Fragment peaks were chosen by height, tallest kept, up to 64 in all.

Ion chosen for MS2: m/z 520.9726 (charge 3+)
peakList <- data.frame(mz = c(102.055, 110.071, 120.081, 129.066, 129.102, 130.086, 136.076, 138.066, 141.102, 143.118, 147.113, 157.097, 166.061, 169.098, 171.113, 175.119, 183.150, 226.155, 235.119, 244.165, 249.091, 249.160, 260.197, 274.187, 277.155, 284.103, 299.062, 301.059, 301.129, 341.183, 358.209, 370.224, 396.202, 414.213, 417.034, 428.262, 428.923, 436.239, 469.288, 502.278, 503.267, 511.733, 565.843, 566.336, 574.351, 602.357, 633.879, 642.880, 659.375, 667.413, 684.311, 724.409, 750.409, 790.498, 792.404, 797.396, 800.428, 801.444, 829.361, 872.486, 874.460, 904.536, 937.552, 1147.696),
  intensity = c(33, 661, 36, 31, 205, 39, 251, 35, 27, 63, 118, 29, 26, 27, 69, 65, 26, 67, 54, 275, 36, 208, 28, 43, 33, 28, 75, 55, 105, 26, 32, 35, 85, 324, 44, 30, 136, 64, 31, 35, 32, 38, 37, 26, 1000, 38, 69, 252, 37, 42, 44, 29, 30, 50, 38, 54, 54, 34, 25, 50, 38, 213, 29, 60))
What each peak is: y1 +K 147.113 | y2 +P 244.165 | y3 +N 358.209 | y6 +PVI 667.413 | y8 +NR 937.552 | y8++ 469.288 | y10 +PI 1147.696 | y10++ 574.351 | y11++ +H 642.880 | y11+++ 428.923 | y12++ +Y 724.409 | b2 +LY 277.155 | b3 +H 414.213 | b10++ 602.357 | b11++ +N 659.375 | y1-H2O 129.102 | y1-NH3 130.086 | y2-H2O 226.155 | y3-NH3 341.183 | y10-NH3++ 565.843 | b3-H2O 396.202 | a2 249.160 | internal HP 235.119 | internal YH 301.129 | imm(H) 110.071 | imm(Y) 136.076
Putative peptide: LYHPINRPVINPK (0.99)
Modified residues: none; Calculated mass: 1559.8936 Da; Precursor mass error: +1.5 ppm; Explained intensity: 71%; Bonds covered: 8 of 12; Order taken from the database: P4-I5, N6-R7, P8-I10

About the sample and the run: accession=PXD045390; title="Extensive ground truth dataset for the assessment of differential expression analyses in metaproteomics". Proteins were proteolysed with trypsin. Instrument used: Orbitrap Exploris 480. Fragmentation used: HCD.